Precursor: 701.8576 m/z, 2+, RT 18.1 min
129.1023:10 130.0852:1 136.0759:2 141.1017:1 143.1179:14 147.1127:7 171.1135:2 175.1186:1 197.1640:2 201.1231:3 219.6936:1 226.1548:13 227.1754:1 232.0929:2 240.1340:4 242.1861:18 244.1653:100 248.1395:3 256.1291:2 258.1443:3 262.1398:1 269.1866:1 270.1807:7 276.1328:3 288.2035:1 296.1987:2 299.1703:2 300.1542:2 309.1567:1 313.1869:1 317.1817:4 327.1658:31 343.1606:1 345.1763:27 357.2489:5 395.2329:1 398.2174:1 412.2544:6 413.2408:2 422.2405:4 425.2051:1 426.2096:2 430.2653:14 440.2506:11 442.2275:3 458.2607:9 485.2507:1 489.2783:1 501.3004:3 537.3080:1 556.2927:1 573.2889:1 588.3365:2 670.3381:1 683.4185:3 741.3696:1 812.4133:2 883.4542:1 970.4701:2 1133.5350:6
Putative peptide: [+57.0215]-LVYSAAANASHNK, probability 75%
Peak labels: {"147.1127": "y1+", "398.2174": "y3+", "485.2507": "y4+", "556.2927": "y5+", "670.3381": "y6+", "741.3696": "y7+", "812.4133": "y8+", "883.4542": "y9+", "442.2275": "y9++", "970.4701": "y10+", "1133.5350": "y11+", "171.1135": "b1+", "270.1807": "b2+", "129.1023": "y1-H2O+", "130.0852": "y1-NH3+", "143.1179": "a1+", "242.1861": "a2+", "136.0759": "Imm-Y"}

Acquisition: This sample is of Arabidopsis thaliana origin. Experimental condition: material: 7-day-old seedling lysate. Digested with trypsin. The instrument was Q Exactive HF-X.